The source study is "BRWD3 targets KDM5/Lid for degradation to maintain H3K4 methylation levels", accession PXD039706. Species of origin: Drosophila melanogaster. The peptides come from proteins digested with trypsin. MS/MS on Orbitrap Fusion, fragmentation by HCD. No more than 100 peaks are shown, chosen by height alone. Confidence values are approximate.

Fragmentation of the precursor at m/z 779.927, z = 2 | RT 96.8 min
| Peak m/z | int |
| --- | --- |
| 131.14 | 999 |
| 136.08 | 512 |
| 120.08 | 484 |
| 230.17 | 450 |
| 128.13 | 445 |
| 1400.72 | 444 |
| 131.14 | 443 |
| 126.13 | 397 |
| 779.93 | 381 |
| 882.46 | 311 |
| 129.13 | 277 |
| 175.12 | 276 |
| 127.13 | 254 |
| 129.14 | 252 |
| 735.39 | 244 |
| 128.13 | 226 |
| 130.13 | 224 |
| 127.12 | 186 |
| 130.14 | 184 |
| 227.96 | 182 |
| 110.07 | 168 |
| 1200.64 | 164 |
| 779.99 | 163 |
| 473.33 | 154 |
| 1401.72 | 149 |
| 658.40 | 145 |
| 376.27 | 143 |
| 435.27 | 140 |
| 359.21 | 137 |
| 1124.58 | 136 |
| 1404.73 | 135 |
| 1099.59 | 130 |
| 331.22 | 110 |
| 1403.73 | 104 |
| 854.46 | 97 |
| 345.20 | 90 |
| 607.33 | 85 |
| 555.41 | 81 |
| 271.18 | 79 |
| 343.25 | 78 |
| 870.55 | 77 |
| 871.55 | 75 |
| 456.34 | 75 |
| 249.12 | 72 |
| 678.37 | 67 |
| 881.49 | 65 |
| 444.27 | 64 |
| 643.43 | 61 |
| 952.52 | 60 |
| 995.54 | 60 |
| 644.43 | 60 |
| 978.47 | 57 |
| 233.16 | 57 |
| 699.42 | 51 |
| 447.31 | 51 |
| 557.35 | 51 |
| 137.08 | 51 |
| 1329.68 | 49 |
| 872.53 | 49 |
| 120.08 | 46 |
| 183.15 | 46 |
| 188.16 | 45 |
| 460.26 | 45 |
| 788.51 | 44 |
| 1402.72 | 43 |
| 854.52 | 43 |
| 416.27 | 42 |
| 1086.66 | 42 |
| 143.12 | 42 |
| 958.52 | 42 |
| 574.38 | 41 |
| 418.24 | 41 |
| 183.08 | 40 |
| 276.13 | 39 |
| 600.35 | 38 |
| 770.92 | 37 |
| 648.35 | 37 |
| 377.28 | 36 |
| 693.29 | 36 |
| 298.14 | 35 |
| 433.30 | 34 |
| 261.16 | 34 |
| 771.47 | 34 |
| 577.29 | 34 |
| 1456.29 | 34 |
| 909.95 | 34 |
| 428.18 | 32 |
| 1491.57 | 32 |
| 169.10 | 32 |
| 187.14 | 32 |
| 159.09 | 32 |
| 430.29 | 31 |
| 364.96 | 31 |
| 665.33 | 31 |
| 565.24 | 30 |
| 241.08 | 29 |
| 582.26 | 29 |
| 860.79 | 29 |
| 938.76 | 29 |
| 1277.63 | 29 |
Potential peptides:
1) [TMT6plex]-ETFAGFIEFIR: 0.99
PTMs: a TMT 6/10/11-plex tag on the N-terminus; Calculated mass: 1557.8394 Da; Matched intensity: 61%; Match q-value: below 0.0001; Measured neutral mass: 1557.839 Da; Order taken from the database: F9-I10
Peak labels:
175.12 → y1+
435.27 → y3+
881.49 → y7+
952.52 → y8+
1099.59 → y9+
1200.64 → y10+
359.21 → b1+
460.26 → b2+
607.33 → b3+
678.37 → b4+
735.39 → b5+
882.46 → b6+
995.54 → b7+
1124.58 → b8+
271.18 → y2-NH3+
418.24 → y3-NH3+
331.22 → a1+
854.46 → a6+
770.92 → parent-H2O++
779.93 → parent++
276.13 → internal FAG
120.08 → immonium F
230.17 → intact tag
126.13 → tag reporter
127.12 → tag reporter
127.13 → tag reporter
128.13 → tag reporter
128.13 → tag reporter
129.13 → tag reporter
129.14 → tag reporter
130.13 → tag reporter
130.14 → tag reporter
131.14 → tag reporter
131.14 → tag reporter